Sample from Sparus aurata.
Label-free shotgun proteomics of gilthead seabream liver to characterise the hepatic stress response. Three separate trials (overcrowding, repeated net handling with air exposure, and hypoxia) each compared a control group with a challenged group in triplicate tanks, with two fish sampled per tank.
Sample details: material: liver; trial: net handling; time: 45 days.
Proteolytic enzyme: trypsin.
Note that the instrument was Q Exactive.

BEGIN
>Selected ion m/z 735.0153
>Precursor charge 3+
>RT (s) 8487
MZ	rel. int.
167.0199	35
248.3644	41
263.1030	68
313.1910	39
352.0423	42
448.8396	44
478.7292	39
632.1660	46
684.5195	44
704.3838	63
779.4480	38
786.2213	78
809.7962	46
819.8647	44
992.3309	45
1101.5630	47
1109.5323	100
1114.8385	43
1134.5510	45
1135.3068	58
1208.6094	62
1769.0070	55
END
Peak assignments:
y6	704.38
y9 +FEE	1109.53
y10 +V	1208.61
b2 +FD	263.10
Assignment: FDTTVNMWVFEEMVNGRK
Conf.: 60%
Precursor neutral mass: 2202.024 Da